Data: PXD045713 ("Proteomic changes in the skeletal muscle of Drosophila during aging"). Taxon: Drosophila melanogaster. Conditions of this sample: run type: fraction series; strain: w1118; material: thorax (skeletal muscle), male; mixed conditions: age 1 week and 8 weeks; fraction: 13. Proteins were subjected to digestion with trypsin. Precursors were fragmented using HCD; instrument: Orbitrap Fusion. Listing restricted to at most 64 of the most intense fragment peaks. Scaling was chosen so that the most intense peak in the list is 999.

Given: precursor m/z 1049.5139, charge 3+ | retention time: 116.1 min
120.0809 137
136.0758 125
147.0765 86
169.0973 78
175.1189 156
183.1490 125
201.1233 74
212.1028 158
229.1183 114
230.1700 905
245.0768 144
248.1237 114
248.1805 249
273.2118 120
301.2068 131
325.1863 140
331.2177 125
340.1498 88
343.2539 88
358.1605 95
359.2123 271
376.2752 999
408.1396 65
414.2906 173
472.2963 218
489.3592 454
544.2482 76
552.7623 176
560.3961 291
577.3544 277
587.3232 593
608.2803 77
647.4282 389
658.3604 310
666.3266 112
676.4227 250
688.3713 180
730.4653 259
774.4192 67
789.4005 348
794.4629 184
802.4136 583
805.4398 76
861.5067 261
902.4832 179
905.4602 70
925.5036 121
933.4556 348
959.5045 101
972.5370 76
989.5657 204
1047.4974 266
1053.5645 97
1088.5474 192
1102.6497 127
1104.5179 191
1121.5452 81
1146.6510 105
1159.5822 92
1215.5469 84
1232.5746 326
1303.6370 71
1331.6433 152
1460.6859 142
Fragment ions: 136.0758 imm. Y; 201.1233 int ID-CO; 229.1183 int ID; 230.1700 intact tag; 245.0768 int DE; 331.2177 a1; 340.1498 int ELD-H2O; 358.1605 int ELD; 359.2123 b1; 376.2752 y1; 408.1396 int DEY; 472.2963 b2; 489.3592 y2; 560.3961 y3; 587.3232 b3; 647.4282 y4; 688.3713 b4; 730.4653 y5-CH4SO; 774.4192 a5; 794.4629 y5; 802.4136 b5; 861.5067 y6-CH4SO; 905.4602 a6; 925.5036 y6; 933.4556 b6; 989.5657 y7-CH4SO; 1047.4974 b7; 1053.5645 y7; 1102.6497 y8-CH4SO; 1104.5179 b8; 1215.5469 b9-NH3; 1232.5746 b9; 1331.6433 b10; 1460.6859 b11
Leading candidate: [TMT6plex]-EIDTNMNGQVELDEYLQMM[Oxidation]SAIK[TMT6plex]
Est. probability: 85%
Formula: C128[13C]8H222N30[15N]2O46S3 | Theoretical neutral mass: 3145.5387 Da | Mass error: -6.0 ppm | Intensity explained: 66% | Cleavages seen: 18 of 22 | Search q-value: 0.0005 | Protein: Glycerol-3-phosphate dehydrogenase (Gpo1, Q7K569) | Residues: 665-687 | Taxon: Drosophila melanogaster | Measured neutral mass: 3145.520 Da